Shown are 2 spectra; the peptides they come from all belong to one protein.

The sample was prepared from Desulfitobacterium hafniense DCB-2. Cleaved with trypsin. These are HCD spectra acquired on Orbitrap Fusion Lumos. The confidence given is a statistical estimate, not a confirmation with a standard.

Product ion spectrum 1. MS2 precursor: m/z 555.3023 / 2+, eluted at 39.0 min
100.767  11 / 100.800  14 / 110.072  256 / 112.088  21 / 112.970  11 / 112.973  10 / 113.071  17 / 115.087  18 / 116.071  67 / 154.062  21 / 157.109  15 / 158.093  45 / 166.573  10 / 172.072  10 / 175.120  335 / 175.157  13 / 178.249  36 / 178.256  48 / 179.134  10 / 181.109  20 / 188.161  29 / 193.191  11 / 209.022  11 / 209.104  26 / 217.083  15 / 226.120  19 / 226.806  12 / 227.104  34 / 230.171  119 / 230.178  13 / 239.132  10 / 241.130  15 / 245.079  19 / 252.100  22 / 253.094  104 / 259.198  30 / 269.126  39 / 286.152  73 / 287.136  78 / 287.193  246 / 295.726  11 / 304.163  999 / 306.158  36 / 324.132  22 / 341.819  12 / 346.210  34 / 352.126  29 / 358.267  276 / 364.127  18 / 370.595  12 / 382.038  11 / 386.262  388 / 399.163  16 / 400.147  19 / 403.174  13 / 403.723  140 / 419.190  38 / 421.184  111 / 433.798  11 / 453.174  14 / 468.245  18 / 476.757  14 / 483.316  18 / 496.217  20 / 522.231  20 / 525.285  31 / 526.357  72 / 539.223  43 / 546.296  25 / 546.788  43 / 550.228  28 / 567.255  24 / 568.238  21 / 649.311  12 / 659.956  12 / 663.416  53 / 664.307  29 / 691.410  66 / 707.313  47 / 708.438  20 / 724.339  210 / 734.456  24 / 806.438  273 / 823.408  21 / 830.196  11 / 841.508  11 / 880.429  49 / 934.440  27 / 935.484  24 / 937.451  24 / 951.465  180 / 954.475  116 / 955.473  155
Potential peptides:
1. [+229.1629]-GVPAHDER	98%
Peak identities:
  175.120 y1
  304.163 y2
  419.190 y3
  724.339 y6
  823.408 y7
  287.193 b1
  386.262 b2
  483.316 b3
  691.410 b5
  346.210 b5 2+
  806.438 b6
  403.723 b6 2+
  935.484 b7
  468.245 b7 2+
  157.109 y1-H2O
  158.093 y1-NH3
  286.152 y2-H2O
  287.136 y2-NH3
  539.223 y4-NH3
  707.313 y6-NH3
  259.198 a1
  358.267 a2
  663.416 a5
  546.296 parent-H2O 2+
  546.788 parent-NH3 2+
  181.109 AH-CO internal
  209.104 AH internal
  217.083 DE-CO internal
  245.079 DE internal
  253.094 HD internal
  306.158 PAH internal
  324.132 AHD internal
  421.184 PAHD internal
  453.174 AHDE internal
  550.228 PAHDE internal
  110.072 imm. H
  112.088 imm. R-NH3
  230.171 tag ion

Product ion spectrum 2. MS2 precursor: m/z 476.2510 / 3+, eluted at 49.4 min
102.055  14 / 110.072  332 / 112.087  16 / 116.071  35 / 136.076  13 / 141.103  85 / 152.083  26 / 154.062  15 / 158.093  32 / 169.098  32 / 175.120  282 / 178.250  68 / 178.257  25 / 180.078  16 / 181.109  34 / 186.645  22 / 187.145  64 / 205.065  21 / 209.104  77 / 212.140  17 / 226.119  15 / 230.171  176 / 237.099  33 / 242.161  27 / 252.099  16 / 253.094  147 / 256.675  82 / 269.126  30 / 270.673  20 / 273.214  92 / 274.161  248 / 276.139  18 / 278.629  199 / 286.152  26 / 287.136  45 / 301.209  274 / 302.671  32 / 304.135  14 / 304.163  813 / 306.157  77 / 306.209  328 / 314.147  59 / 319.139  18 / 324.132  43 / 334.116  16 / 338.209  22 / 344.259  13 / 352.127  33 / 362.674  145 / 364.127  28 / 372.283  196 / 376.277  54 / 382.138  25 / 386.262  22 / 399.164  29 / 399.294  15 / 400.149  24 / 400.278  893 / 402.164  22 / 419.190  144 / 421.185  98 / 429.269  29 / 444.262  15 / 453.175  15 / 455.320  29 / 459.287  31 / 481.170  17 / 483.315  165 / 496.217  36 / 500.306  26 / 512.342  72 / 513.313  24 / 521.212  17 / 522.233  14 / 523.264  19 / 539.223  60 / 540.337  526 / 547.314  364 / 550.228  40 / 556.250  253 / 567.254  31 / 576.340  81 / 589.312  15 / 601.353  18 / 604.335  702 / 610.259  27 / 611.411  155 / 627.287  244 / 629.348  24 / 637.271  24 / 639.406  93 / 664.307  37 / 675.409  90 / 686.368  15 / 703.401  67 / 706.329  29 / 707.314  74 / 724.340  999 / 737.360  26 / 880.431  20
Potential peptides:
1. [+229.1629]-AVM[+15.9949]GVPAHDER	99%
Peak identities:
  175.120 y1
  304.163 y2
  419.190 y3
  556.250 y4
  278.629 y4 2+
  627.287 y5
  314.147 y5 2+
  724.340 y6
  362.674 y6 2+
  880.431 y8
  301.209 b1
  400.278 b2
  547.314 b3
  604.335 b4
  703.401 b5
  158.093 y1-NH3
  286.152 y2-H2O
  287.136 y2-NH3
  402.164 y3-NH3
  539.223 y4-NH3
  610.259 y5-NH3
  706.329 y6-H2O
  707.314 y6-NH3
  483.315 b3-CH4SO
  540.337 b4-CH4SO
  639.406 b5-CH4SO
  273.214 a1
  372.283 a2
  576.340 a4
  675.409 a5
  141.103 PA-CO internal
  169.098 PA internal
  181.109 AH-CO internal
  205.065 M[+15.9949]G internal
  209.104 AH internal
  253.094 HD internal
  304.135 VM[+15.9949]G internal
  306.157 PAH internal
  324.132 AHD internal
  364.127 HDE-H2O internal
  382.138 HDE internal
  421.185 PAHD internal
  453.175 AHDE internal
  550.228 PAHDE internal
  102.055 imm. E
  110.072 imm. H
  112.087 imm. R-NH3
  230.171 tag ion

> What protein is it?
Leucine--tRNA ligase (leuS, B8FUR3).

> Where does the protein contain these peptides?
AVMGVPAHDER (337-347), GVPAHDER (340-347).

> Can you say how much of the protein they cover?
Coverage by residue: 11 of 827 (1%).